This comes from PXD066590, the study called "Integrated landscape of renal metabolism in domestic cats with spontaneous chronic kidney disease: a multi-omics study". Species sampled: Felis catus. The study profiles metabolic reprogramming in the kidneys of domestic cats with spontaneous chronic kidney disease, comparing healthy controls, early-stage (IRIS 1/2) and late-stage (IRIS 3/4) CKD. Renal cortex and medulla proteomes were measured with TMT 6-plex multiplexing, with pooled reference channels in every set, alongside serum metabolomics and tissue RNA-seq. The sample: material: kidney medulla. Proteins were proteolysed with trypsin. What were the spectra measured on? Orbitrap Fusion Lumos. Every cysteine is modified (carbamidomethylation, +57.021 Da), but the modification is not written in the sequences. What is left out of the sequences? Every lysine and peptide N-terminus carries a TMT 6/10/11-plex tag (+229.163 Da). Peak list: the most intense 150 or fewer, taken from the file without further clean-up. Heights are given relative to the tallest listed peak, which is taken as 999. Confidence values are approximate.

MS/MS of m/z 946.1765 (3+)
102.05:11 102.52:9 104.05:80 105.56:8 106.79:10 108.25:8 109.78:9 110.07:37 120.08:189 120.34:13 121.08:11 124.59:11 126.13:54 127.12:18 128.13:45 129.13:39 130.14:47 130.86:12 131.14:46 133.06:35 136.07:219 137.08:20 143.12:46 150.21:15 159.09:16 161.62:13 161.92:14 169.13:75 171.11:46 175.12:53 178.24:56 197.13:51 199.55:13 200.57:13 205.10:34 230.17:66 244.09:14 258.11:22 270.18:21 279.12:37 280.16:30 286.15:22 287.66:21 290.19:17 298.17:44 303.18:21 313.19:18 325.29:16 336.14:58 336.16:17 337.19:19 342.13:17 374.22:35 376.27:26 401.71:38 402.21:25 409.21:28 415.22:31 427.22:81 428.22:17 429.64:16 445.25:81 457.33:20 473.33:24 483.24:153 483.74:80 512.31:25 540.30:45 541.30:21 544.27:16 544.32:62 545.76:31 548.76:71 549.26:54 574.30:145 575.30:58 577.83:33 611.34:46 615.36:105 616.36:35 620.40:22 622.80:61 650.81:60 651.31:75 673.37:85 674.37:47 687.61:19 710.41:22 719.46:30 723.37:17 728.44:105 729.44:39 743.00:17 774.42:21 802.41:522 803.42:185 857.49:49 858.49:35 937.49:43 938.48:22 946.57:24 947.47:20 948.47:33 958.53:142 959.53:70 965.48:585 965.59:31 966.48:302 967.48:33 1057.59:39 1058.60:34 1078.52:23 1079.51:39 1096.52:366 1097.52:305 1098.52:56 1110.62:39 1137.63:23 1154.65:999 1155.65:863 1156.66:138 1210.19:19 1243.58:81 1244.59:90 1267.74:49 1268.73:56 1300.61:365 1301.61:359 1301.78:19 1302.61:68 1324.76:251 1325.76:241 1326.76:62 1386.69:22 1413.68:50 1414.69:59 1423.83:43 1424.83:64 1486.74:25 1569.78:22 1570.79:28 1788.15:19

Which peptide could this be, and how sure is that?
TQDVEYMFGIVGIPVTEIAVAAQR
ID confidence: 0.99

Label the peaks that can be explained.
102.05 imm E | 104.05 imm M | 120.08 imm F | 121.08 imm F+i | 126.13 reporter ion | 127.12 reporter ion | 128.13 reporter ion | 129.13 reporter ion | 130.14 reporter ion | 131.14 reporter ion | 136.07 imm Y | 137.08 imm Y+i | 143.12 internal-GI-CO | 169.13 internal-PV-CO | 171.11 internal-GI | 175.12 y1 | 197.13 internal-PV | 205.10 internal-FG | 230.17 cleaved tag | 244.09 internal-QD | 270.18 internal-GIV | 279.12 internal-MF | 280.16 internal-PVT-H2O | 286.15 y2-NH3 | 298.17 internal-PVT | 303.18 y2 | 313.19 internal-AVAA | 336.14 internal-MFG | 374.22 y3 | 415.22 internal-TEIA | 427.22 internal-PVTE | 428.22 internal-PVTE+i | 445.25 y4 | 540.30 internal-PVTEI | 541.30 internal-PVTEI+i | 544.32 y5 | 574.30 b3 | 575.30 b3+i | 577.83 y11(2+) | 611.34 internal-PVTEIA | 615.36 y6 | 616.36 y6+i | 673.37 b4 | 674.37 b4+i | 728.44 y7 | 729.44 y7+i | 774.42 a5 | 802.41 b5 | 803.42 b5+i | 857.49 y8 | 858.49 y8+i | 937.49 a6 | 938.48 a6+i | 958.53 y9 | 959.53 y9+i | 965.48 b6 | 966.48 b6+i | 967.48 b6+2i | 1057.59 y10 | 1058.60 y10+i | 1096.52 b7 | 1097.52 b7+i | 1098.52 b7+2i | 1137.63 y11-NH3 | 1154.65 y11 | 1155.65 y11+i | 1156.66 y11+2i | 1243.58 b8 | 1244.59 b8+i | 1267.74 y12 | 1268.73 y12+i | 1300.61 b9 | 1301.61 b9+i | 1302.61 b9+2i | 1324.76 y13 | 1325.76 y13+i | 1326.76 y13+2i | 1413.68 b10 | 1414.69 b10+i | 1423.83 y14 | 1424.83 y14+i | 1569.78 b12 | 1570.79 b12+i